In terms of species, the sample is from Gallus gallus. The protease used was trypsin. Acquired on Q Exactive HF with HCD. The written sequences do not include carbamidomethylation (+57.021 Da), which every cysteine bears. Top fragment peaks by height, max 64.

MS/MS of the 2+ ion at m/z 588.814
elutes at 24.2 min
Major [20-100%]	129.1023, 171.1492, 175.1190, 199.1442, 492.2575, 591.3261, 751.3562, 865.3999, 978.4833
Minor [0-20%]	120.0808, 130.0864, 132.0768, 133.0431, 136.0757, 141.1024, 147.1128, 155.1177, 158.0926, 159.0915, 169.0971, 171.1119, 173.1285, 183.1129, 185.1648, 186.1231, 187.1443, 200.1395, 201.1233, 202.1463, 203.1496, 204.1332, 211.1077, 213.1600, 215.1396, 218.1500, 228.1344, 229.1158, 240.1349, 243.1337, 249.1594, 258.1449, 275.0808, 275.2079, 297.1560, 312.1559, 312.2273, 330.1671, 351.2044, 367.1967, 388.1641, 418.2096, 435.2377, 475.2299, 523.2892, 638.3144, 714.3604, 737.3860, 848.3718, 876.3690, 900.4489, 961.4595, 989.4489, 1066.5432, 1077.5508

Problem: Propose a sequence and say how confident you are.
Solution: VVLNCVGPYR
How sure: 99%
Other contenders: none

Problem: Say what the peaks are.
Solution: immonium C(cam) at 133.0431 | immonium Y at 136.0757 | y1-NH3 at 158.0926 | a2 at 171.1492 | y1 at 175.1190 | int(VL-CO) at 185.1648 | b2 at 199.1442 | int(LN-CO) at 200.1395 | int(VL) at 213.1600 | int(LN) at 228.1344 | int(NC) at 275.0808 | b3 at 312.2273 | int(LNC) at 388.1641 | y3-NH3 at 418.2096 | y3 at 435.2377 | y4-NH3 at 475.2299 | y4 at 492.2575 | y5 at 591.3261 | y6 at 751.3562 | y7-NH3 at 848.3718 | y7 at 865.3999 | y8-NH3 at 961.4595 | y8 at 978.4833 | y9 at 1077.5508